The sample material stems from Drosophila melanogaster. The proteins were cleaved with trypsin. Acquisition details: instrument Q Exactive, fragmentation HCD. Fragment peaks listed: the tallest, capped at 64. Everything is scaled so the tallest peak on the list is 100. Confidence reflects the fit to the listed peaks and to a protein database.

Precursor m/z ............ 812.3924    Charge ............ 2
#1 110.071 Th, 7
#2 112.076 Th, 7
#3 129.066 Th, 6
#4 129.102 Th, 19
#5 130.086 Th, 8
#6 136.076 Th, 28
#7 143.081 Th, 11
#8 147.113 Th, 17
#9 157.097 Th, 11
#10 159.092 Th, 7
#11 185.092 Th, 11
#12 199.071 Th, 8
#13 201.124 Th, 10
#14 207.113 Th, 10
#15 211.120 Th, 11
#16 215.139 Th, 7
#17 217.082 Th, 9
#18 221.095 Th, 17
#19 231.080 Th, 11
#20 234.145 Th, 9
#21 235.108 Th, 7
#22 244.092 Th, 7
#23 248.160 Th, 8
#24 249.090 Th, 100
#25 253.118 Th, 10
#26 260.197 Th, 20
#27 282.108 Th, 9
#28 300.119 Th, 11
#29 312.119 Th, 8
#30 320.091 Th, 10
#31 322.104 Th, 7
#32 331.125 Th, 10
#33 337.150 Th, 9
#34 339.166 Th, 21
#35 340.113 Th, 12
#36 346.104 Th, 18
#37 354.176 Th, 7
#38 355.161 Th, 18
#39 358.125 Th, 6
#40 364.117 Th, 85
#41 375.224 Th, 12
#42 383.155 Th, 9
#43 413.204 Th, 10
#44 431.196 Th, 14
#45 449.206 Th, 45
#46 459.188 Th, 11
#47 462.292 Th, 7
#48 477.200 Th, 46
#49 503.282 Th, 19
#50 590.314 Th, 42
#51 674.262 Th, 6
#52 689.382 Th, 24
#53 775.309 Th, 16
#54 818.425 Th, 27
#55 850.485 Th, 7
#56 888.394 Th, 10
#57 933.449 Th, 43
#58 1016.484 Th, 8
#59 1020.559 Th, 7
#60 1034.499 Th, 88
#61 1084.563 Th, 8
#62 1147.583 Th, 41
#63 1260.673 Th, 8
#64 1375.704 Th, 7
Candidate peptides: {"M[Oxidation]TDIITN[Deamidated]EVSGADLK": "secure"}
Modifications: oxidation on M1 and deamidation on N7
Formula: C67H114N16O28S
Calculated mass: 1622.7709 Da
Bonds covered: 12 of 14
Species: Drosophila melanogaster
Measured neutral mass: 1622.770 Da
Residues whose order the peaks leave open: M1-T2, G11-A12
Fragment assignments: 129.066 (int(GA)) | 129.102 (y1-18) | 130.086 (y1-17) | 147.113 (y1) | 185.092 (b2-64) | 199.071 (int(TD-18)) | 215.139 (int(IT)) | 217.082 (int(TD)) | 221.095 (a2) | 231.080 (b2-18) | 244.092 (int(GAD)) | 249.090 (b2) | 260.197 (y2) | 300.119 (b3-64) | 331.125 (int(SGAD)) | 346.104 (b3-18) | 364.117 (b3) | 375.224 (y3) | 413.204 (b4-64) | 449.206 (a4) | 459.188 (b4-18) | 477.200 (b4) | 503.282 (y5) | 590.314 (y6) | 689.382 (y7) | 818.425 (y8) | 933.449 (y9) | 1016.484 (y10-18) | 1034.499 (y10) | 1147.583 (y11) | 1260.673 (y12) | 1375.704 (y13)